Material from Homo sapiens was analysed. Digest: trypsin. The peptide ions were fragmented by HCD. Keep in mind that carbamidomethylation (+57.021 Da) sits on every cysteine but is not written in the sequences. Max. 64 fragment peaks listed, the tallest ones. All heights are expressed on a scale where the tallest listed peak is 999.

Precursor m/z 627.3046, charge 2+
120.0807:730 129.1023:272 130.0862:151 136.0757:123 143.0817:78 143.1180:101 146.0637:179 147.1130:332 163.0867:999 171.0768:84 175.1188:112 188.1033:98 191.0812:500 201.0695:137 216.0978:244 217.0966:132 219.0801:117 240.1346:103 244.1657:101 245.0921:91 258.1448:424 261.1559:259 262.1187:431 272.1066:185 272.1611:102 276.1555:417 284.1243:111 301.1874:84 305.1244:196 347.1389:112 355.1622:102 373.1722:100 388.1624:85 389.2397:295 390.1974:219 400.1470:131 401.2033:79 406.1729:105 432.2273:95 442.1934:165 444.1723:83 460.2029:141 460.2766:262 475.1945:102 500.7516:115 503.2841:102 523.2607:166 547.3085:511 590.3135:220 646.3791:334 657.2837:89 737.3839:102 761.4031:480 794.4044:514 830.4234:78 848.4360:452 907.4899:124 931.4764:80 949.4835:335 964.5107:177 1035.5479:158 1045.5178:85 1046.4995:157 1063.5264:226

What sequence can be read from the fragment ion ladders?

The precursor at m/z 627.3046 with charge 2+ has a neutral mass of 1252.595 Da.

The y ladder begins at 19.018 (water plus a proton) and is read from the C-terminus:
y1 147.1130: +128.0952 = K
y2 276.1555: +129.0425 = E
y3 389.2397: +113.0842 = L/I
y4 460.2766: +71.0369 = A
y5 547.3085: +87.0319 = S
y6 646.3791: +99.0706 = V
y7 761.4031: +115.0240 = D
y8 848.4360: +87.0329 = S
y9 949.4835: +101.0475 = T
y10 1063.5264: +114.0429 = N
Last y ion to MH+: 190.08 = F with the terminal +43.01

Reading the b ions from the N-terminus, with a proton (1.007) as the start:
b1 191.0812: +190.0739 = F with the terminal +43.01
b2 305.1244: +114.0432 = N
b3 406.1729: +101.0485 = T

Matched to (carb)-FNTSDVSAIEK, 1252.594 Da calc. The steps do not tell L from I, so the letters chosen there are not shown by the ladders.

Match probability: 0.99
Assigned peaks: 147.1130 is y1 +K, 276.1555 is y2 +E, 389.2397 is y3 +I, 460.2766 is y4 +A, 547.3085 is y5 +S, 646.3791 is y6 +V, 761.4031 is y7 +D, 848.4360 is y8 +S, 949.4835 is y9 +T, 1063.5264 is y10 +N, 191.0812 is b1 +(carb)-F, 305.1244 is b2 +N, 406.1729 is b3 +T, 129.1023 is y1-H2O, 130.0862 is y1-NH3, 258.1448 is y2-H2O, 830.4234 is y8-H2O, 931.4764 is y9-H2O, 1045.5178 is y10-H2O, 1046.4995 is y10-NH3, 523.2607 is y10-H2O^2, 388.1624 is b3-H2O, 475.1945 is b4-H2O, 163.0867 is a1, 188.1033 is internal NT-CO, 216.0978 is internal NT, 272.1611 is internal SAI, 373.1722 is internal DVSA, 401.2033 is internal SAIE, 120.0807 is Imm-F